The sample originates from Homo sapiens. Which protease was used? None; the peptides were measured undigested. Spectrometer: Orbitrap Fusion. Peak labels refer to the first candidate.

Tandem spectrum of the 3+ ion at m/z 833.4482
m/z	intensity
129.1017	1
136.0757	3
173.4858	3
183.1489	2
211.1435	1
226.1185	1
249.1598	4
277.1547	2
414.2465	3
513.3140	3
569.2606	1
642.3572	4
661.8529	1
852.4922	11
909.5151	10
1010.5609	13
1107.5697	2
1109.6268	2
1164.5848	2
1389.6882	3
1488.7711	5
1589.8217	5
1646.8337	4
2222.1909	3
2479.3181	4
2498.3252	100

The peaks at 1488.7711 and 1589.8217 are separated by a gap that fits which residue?
The residue mass of threonine (T) is 101.0477, which matches the gap of 101.0506.

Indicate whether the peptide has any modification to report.
No, nothing to report.

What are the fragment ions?
* 414.2465 = y4
* 513.3140 = y5
* 642.3572 = y6
* 852.4922 = y8
* 909.5151 = y9
* 1010.5609 = y10
* 1109.6268 = y11
* 2222.1909 = y21
* 277.1547 = b2
* 569.2606 = b4
* 1107.5697 = b9
* 1164.5848 = b10
* 1488.7711 = b13
* 1589.8217 = b14
* 1646.8337 = b15
* 249.1598 = a2
* 2498.3252 = precursor
* 183.1489 = PL-CO internal
* 211.1435 = PL internal
* 226.1185 = PQ internal
* 136.0757 = imm Y

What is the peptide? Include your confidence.
YIYEKPLAEGPQVTGPIEVPAAR - secure

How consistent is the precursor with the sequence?
Expected m/z 833.4478; deviation +0.4 ppm.

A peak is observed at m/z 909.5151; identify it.
The signal at m/z 909.5151 is annotated y9: the last 9 residues (GPIEVPAAR), charge 1+.

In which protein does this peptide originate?
Cysteine-rich protein 2 (CRIP2, P52943), residues 75 to 97.